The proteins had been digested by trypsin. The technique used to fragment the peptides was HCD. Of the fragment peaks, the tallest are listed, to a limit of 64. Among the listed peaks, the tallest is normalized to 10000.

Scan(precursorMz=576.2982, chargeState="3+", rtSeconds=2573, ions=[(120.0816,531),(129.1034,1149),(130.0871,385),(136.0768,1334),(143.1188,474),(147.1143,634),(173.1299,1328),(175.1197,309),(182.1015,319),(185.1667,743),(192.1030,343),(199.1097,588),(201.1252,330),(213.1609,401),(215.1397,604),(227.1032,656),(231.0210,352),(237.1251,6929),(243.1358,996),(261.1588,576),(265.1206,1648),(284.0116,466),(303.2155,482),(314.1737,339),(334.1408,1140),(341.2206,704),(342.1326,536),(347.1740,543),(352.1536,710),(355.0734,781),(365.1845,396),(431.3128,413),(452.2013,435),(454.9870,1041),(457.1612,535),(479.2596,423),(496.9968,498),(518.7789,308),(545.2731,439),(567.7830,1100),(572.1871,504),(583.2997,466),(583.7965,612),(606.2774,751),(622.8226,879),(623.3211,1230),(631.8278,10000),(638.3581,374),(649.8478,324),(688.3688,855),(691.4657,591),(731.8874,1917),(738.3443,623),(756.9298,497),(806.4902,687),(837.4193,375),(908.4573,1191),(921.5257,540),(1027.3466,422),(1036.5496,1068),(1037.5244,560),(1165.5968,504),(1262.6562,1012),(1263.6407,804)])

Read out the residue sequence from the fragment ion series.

At charge 3+, a precursor m/z of 576.2982 gives a neutral mass of 1725.873 Da.

From a start of water plus a proton (19.018), the y ions read from the C-terminal end:
y1 147.1143: +128.0965 = K
y2 303.2155: +156.1012 = R
y3 431.3128: +128.0973 = K
y5 691.4657: +260.1529 = perhaps F + L/I (order unknown)
y6 806.4902: +115.0245 = D
y7 921.5257: +115.0355 = D
y8 1036.5496: +115.0239 = D
y9 1165.5968: +129.0472 = E
y10 1262.6562: +97.0594 = P
Last y ion to MH+: 464.22 = a stretch of undetermined residues

b ladder (N-terminus first), start = proton (1.007):
b2 265.1206: +264.1133 = perhaps T + Y (order unknown)
b3 352.1536: +87.0330 = S

b 352.1536 plus y 1262.6562 differs from the neutral mass plus two protons by 113.08 = L/I

Reading, N- to C-terminus: [264.1133]SLPEDDD[260.1529]KRK (unresolved stretches are given as masses). L = Leu or Ile.

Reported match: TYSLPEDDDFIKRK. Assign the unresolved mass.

- TY: calculated 264.111, observed 264.1133
- FI: calculated 260.152, observed 260.1529
Total: 1725.857 Da calculated, 1725.873 Da from the precursor.

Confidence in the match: 0.99
Peak labels: 147.1143 y1 | 303.2155 y2 | 431.3128 y3 | 691.4657 y5 | 806.4902 y6 | 921.5257 y7 | 1036.5496 y8 | 518.7789 y8++ | 1165.5968 y9 | 583.2997 y9++ | 1262.6562 y10 | 631.8278 y10++ | 688.3688 y11++ | 731.8874 y12++ | 265.1206 b2 | 352.1536 b3 | 129.1034 y1-H2O | 130.0871 y1-NH3 | 622.8226 y10-H2O++ | 623.3211 y10-NH3++ | 334.1408 b3-H2O | 237.1251 a2 | 173.1299 internal SL-CO | 199.1097 internal PE-CO | 201.1252 internal SL | 227.1032 internal PE | 342.1326 internal PED | 457.1612 internal PEDD | 572.1871 internal PEDDD | 120.0816 immonium F | 136.0768 immonium Y | 583.7965 y9++ iso1